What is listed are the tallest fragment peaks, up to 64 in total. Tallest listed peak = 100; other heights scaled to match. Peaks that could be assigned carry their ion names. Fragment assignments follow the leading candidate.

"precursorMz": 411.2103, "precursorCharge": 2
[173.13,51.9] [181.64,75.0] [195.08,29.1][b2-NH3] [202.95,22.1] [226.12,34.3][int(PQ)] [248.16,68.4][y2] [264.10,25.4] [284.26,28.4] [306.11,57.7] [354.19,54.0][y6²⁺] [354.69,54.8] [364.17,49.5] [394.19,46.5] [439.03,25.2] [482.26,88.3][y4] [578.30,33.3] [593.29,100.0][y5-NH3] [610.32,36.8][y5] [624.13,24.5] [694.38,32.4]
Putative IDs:
1. NPQSFTK (confident, 99%)
Molecular formula: C36H56N10O12; Calculated mass: 820.4079 Da; Error: -2.3 ppm; Protein match: Casein kinase I homolog 3 (YCK3, P39962)

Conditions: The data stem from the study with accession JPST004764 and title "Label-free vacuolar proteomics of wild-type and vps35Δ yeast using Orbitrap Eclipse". Species: Saccharomyces cerevisiae. Sample details: strain: BY4741; material: isolated vacuoles; genotype: wild type; time: stationary phase. Cleaved with trypsin. Note that the data were acquired on Orbitrap Eclipse with HCD fragmentation.